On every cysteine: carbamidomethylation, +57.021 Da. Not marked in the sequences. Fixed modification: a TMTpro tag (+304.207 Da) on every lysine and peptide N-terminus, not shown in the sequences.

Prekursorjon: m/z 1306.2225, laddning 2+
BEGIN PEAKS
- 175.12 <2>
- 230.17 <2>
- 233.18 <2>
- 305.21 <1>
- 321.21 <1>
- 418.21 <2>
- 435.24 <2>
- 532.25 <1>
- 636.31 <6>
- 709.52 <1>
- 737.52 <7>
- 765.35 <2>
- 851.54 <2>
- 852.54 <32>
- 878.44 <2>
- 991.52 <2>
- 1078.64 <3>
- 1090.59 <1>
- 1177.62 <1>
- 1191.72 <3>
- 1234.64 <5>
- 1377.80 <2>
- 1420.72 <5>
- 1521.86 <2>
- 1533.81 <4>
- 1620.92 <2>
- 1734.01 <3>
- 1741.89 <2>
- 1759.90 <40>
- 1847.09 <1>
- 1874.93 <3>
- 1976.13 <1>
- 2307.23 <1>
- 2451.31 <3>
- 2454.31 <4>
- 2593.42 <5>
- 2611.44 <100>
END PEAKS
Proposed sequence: KDPELWGSVLLESNPYR
Confidence: very strong, 99%
PTMs: only the fixed ones; Calculated monoisotopic mass: 2610.4303 Da; Share of listed intensity explained: 93%; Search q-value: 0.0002; Protein match: Clathrin heavy chain 1 (Cltc, P11442); Protein positions: 951-967; Species: Rattus norvegicus; Measured neutral mass: 2610.430 Da; Residues the ladder does not order: P3-E4, S13-N14, P15-Y16
Fragment assignments:
BEGIN PEAKS
- 175.12 <2> y1
- 230.17 <2> ?
- 233.18 <2> ?
- 305.21 <1> whole tag
- 321.21 <1> ?
- 418.21 <2> y3-NH3
- 435.24 <2> y3
- 532.25 <1> y4-NH3
- 636.31 <6> y5
- 709.52 <1> a1
- 737.52 <7> b1
- 765.35 <2> y6
- 851.54 <2> ?
- 852.54 <32> b2
- 878.44 <2> y7
- 991.52 <2> y8
- 1078.64 <3> b4
- 1090.59 <1> y9
- 1177.62 <1> y10
- 1191.72 <3> b5
- 1234.64 <5> y11
- 1377.80 <2> b6
- 1420.72 <5> y12
- 1521.86 <2> b8
- 1533.81 <4> y13
- 1620.92 <2> b9
- 1734.01 <3> b10
- 1741.89 <2> y15-H2O
- 1759.90 <40> y15
- 1847.09 <1> b11
- 1874.93 <3> y16
- 1976.13 <1> b12
- 2307.23 <1> ?
- 2451.31 <3> ?
- 2454.31 <4> ?
- 2593.42 <5> ?
- 2611.44 <100> precursor
END PEAKS

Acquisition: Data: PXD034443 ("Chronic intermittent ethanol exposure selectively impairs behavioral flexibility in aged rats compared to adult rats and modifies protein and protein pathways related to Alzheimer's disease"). The sample originates from Rattus norvegicus. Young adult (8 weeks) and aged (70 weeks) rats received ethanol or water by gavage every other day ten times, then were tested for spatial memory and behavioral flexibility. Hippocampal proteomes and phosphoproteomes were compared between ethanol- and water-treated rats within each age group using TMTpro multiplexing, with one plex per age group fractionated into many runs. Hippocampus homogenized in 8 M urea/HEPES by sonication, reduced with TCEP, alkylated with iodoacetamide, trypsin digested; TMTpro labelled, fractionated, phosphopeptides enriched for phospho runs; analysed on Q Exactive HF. Sample details: material: hippocampus; time: aged (70 weeks old at start); tmt mix: ethanol gavage and water gavage rats; fraction: 9. Protease for the digest: trypsin. The data come from Q Exactive HF.